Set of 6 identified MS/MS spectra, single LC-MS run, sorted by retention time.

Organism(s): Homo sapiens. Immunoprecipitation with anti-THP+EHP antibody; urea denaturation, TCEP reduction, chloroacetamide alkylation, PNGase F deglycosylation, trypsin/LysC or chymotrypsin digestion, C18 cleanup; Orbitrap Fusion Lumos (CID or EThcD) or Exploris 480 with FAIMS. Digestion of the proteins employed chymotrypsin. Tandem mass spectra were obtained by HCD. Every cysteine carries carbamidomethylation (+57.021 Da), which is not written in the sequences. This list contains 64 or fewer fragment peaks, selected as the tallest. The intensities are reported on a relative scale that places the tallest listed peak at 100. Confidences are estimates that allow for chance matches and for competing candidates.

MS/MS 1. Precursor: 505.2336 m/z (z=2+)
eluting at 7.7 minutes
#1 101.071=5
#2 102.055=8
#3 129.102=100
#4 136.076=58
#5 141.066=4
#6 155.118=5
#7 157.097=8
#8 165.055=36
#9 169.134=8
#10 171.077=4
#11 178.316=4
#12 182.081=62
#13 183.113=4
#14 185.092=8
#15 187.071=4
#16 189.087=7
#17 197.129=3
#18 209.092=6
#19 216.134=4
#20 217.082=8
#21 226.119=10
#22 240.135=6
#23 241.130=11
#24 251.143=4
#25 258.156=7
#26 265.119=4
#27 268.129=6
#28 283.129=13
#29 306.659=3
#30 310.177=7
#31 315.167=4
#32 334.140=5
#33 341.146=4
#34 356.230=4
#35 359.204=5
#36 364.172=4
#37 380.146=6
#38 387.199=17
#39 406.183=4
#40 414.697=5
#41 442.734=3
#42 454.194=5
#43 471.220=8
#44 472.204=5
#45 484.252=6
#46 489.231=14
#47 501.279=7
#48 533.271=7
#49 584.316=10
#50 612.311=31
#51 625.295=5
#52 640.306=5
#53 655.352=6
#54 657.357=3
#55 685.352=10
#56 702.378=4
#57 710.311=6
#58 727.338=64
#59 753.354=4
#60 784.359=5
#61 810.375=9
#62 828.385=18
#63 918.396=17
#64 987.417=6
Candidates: {"TREPQDTY": 0.95}
Mods: none; Chemical formula: C42H64N12O17; Species: Homo sapiens
Fragment ions: 101.071 -> immonium Q, 102.055 -> immonium E, 136.076 -> immonium Y, 182.081 -> y1, 189.087 -> internal-DT-CO, 217.082 -> internal-DT, 226.119 -> internal-PQ, 241.130 -> b2-NH3, 258.156 -> b2, 265.119 -> y2-H2O, 283.129 -> y2, 306.659 -> b5++, 341.146 -> internal-PQD, 359.204 -> a3, 364.172 -> b6++, 380.146 -> y3-H2O, 387.199 -> b3, 406.183 -> b7-NH3++, 414.697 -> b7++, 484.252 -> b4, 584.316 -> a5, 612.311 -> b5, 710.311 -> b6-NH3, 727.338 -> b6, 810.375 -> b7-H2O, 828.385 -> b7

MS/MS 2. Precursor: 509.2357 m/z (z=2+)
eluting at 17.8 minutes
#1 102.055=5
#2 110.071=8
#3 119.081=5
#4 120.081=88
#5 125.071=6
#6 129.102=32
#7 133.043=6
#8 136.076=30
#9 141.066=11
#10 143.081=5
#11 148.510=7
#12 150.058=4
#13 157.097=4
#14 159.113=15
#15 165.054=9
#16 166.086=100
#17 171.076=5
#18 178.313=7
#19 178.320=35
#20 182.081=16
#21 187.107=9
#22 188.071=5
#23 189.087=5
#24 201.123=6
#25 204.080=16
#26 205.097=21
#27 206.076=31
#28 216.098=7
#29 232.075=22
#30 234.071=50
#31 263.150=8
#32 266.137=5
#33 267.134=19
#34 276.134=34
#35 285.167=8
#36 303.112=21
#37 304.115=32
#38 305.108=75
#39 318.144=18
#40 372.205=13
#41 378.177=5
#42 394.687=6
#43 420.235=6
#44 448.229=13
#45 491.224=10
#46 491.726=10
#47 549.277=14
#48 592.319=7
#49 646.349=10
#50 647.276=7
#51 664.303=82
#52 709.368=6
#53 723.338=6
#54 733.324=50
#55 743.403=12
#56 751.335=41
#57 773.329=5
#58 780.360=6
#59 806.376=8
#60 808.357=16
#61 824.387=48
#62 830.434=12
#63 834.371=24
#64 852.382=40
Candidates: {"RQYTDSTF": 0.95}
Mods: none; Chemical formula: C44H64N12O16; Species: Homo sapiens
Fragment ions: 120.081 -> immonium F, 136.076 -> immonium Y, 166.086 -> y1, 171.076 -> internal-ST-H2O, 189.087 -> internal-ST, 266.137 -> b4-H2O++, 267.134 -> y2, 285.167 -> b2, 304.115 -> internal-TDS, 420.235 -> a3, 448.229 -> b3, 549.277 -> b4, 647.276 -> b5-NH3, 664.303 -> b5, 723.338 -> a6, 733.324 -> b6-H2O, 751.335 -> b6, 824.387 -> a7, 834.371 -> b7-H2O, 852.382 -> b7

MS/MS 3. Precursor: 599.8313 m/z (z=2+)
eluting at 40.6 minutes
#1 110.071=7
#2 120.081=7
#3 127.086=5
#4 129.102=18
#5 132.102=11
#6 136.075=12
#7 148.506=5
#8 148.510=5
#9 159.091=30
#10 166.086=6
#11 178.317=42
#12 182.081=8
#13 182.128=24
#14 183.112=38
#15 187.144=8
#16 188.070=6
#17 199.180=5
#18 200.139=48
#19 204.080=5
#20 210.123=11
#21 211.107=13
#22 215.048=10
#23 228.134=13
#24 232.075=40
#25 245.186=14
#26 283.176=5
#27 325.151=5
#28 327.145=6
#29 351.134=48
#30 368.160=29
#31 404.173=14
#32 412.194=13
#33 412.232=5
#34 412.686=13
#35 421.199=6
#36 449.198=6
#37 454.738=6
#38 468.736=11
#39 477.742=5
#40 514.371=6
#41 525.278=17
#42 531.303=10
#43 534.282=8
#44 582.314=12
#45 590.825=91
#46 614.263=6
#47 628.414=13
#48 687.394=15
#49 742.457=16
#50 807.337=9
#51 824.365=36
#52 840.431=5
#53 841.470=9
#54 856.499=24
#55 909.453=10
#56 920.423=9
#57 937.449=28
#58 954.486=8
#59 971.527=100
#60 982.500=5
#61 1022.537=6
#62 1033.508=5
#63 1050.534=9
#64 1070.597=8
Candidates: {"QVDNNNRLLL": 0.99}
Mods: none; Chemical formula: C50H87N17O17; Species: Homo sapiens
Fragment ions: 132.102 -> y1, 200.139 -> a2, 210.123 -> b2-H2O, 211.107 -> b2-NH3, 228.134 -> b2, 245.186 -> y2, 325.151 -> b3-H2O, 412.194 -> b7-H2O++, 412.686 -> b7-NH3++, 421.199 -> b7++, 468.736 -> b8-H2O++, 477.742 -> b8++, 514.371 -> y4, 525.278 -> b9-H2O++, 534.282 -> b9++, 590.825 -> prec-H2O++, 628.414 -> y5, 742.457 -> y6, 824.365 -> b7-NH3, 856.499 -> y7, 937.449 -> b8-NH3, 971.527 -> y8, 1050.534 -> b9-NH3, 1070.597 -> y9

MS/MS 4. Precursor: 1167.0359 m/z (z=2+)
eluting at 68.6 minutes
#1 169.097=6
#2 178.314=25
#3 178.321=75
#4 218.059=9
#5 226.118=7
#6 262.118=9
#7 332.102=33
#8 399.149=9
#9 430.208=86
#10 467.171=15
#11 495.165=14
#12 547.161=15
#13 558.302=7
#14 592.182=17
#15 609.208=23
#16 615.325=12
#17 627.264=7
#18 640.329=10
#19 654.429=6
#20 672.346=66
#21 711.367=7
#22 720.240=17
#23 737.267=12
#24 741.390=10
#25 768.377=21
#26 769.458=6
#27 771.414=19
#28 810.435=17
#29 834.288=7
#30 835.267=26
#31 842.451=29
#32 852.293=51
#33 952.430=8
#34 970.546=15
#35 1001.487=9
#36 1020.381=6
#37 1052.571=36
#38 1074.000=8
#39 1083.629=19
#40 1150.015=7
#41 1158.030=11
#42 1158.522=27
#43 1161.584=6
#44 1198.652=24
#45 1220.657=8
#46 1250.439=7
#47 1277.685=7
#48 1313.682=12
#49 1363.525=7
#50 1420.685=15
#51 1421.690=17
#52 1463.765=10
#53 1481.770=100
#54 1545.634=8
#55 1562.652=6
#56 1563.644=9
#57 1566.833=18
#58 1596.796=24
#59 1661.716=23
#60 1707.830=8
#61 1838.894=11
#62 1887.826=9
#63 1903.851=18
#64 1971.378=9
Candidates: {"CGNYNQDPADDLKAVGGKPAGW": 0.99}
Mods: only the fixed ones; Chemical formula: C100H149N29O34S; Species: Homo sapiens
Fragment ions: 169.097 -> internal-PA, 218.059 -> b2, 226.118 -> internal-PAG, 262.118 -> y2, 332.102 -> b3, 399.149 -> internal-DPAD, 430.208 -> y4, 467.171 -> a4, 495.165 -> b4, 558.302 -> y5, 592.182 -> b5-NH3, 609.208 -> b5, 615.325 -> y6, 640.329 -> internal-PADDLK, 672.346 -> y7, 720.240 -> b6-NH3, 737.267 -> b6, 741.390 -> y15++, 771.414 -> y8, 834.288 -> b7-H2O, 835.267 -> b7-NH3, 842.451 -> y9, 852.293 -> b7, 952.430 -> b18++, 970.546 -> y10, 1001.487 -> y19++, 1020.381 -> b9, 1083.629 -> y11, 1158.030 -> prec-H2O++, 1158.522 -> prec-NH3++, 1198.652 -> y12, 1250.439 -> b11, 1313.682 -> y13, 1363.525 -> b12, 1463.765 -> y15-H2O, 1481.770 -> y15, 1545.634 -> b14-NH3, 1562.652 -> b14, 1563.644 -> b14 13C, 1596.796 -> y16, 1661.716 -> b15, 1707.830 -> y17-NH3, 1838.894 -> y18, 1903.851 -> b18

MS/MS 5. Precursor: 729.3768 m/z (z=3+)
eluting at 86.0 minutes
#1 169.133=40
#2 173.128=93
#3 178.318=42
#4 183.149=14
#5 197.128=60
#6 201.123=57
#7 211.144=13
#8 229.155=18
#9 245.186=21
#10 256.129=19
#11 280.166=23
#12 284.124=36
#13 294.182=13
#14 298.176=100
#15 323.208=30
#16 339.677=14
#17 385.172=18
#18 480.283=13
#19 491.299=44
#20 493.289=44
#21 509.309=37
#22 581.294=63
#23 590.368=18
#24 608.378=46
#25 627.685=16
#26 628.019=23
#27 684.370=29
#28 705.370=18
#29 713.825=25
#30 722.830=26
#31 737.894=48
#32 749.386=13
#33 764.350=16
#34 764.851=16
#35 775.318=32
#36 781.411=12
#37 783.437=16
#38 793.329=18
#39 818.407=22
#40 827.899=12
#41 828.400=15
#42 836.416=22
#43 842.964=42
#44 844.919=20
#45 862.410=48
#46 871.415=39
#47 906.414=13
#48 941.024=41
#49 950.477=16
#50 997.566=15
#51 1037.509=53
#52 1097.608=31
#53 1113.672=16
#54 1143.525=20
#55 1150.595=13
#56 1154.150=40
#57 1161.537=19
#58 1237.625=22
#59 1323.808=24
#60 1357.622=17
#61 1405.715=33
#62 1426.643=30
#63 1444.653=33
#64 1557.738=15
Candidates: {"SLPVTPGEPASISCRSSQSLL": 0.90}
Mods: only the fixed ones; Chemical formula: C92H156N26O33S
Fragment ions: 173.128 -> a2, 201.123 -> b2, 245.186 -> y2, 256.129 -> internal-TPG, 280.166 -> b3-H2O, 284.124 -> internal-PGE, 298.176 -> b3, 385.172 -> internal-TPGE, 480.283 -> b5-H2O, 581.294 -> internal-PVTPGE, 781.411 -> b8, 844.919 -> y16++, 950.477 -> y8, 1037.509 -> y9, 1150.595 -> y10, 1237.625 -> y11, 1405.715 -> y13

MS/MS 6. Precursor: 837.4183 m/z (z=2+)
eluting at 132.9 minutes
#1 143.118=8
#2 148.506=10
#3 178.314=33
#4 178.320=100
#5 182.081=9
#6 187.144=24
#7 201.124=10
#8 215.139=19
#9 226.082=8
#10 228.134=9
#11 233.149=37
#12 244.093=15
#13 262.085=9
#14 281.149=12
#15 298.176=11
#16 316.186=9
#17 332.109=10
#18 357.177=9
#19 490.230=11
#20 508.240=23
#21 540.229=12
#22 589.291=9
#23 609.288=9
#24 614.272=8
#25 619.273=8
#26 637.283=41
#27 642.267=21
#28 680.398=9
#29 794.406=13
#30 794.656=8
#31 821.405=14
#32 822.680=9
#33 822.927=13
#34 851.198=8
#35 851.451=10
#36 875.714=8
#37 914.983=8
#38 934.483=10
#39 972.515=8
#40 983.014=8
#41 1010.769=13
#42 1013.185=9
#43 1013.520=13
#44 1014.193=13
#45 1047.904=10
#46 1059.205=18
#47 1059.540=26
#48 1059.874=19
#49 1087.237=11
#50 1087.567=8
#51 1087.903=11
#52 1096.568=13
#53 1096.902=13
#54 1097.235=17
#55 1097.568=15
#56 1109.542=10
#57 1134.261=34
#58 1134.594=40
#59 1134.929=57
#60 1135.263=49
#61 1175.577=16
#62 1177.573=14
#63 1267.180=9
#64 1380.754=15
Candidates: {"TLTISSLQSEDFAVY": 0.90}
Mods: none; Chemical formula: C75H116N16O27; Species: Homo sapiens
Fragment ions: 182.081 -> y1, 187.144 -> a2, 215.139 -> b2, 281.149 -> y2, 298.176 -> b3-H2O, 316.186 -> b3, 1175.577 -> b11